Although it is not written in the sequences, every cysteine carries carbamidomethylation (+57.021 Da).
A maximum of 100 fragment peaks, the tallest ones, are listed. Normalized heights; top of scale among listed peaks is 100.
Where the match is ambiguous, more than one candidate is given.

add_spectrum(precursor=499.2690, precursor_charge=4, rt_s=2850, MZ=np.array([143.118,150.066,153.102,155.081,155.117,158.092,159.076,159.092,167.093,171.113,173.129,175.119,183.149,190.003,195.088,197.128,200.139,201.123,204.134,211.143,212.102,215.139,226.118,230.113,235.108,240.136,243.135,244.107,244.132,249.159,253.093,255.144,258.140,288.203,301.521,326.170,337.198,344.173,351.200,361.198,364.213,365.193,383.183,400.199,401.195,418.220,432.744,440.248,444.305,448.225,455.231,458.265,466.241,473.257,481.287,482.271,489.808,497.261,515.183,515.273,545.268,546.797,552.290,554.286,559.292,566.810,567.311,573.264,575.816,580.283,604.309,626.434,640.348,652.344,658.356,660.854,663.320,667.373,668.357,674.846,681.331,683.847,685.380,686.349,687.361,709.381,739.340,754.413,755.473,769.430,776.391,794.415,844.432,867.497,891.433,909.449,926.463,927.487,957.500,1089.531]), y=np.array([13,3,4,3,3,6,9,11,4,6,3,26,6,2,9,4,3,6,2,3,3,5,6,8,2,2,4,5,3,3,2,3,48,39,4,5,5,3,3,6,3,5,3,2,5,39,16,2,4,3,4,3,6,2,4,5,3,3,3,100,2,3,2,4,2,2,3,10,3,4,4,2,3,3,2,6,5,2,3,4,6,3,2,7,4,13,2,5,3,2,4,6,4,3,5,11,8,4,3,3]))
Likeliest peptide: GLGHTGGTLDKLESIPGWR - secure
Theoretical neutral mass: 1993.0381 Da | Precursor mass error: +4.4 ppm | Share of listed intensity explained: 62% | Bonds covered: 13 of 18
Fragment ions: 143.118 is a2; 153.102 is b2-H2O; 155.081 is PG internal; 158.092 is y1-NH3; 159.076 is TG internal; 159.092 is W immonium; 167.093 is GH-CO internal; 171.113 is b2; 173.129 is SI-CO internal; 175.119 is y1; 183.149 is IP-CO internal; 195.088 is GH internal; 197.128 is TL-H2O internal; 200.139 is a3; 201.123 is SI internal; 211.143 is IP internal; 215.139 is TL internal; 243.135 is LE internal; 244.107 is GW internal; 244.132 is DK internal; 258.140 is y4++; 337.198 is a4; 344.173 is y2-NH3; 361.198 is y2; 365.193 is b4; 401.195 is y3-NH3; 418.220 is y3; 448.225 is b5-H2O; 466.241 is b5; 497.261 is y4-H2O; 515.273 is y4; 552.290 is a7; 566.810 is b12-H2O++; 567.311 is b12-H2O++ iso1; 575.816 is b12++; 580.283 is b7; 663.320 is b8-H2O; 674.846 is b14-H2O++; 681.331 is b8; 683.847 is b14++; 794.415 is b9; 844.432 is y7; 891.433 is b10-H2O; 909.449 is b10

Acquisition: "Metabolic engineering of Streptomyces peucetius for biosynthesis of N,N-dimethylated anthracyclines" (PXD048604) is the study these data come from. The specimen is from Streptomyces peucetius subsp. caesius. Digestion was done with trypsin. The mass spectrometer used was Q Exactive HF, with HCD as the fragmentation method.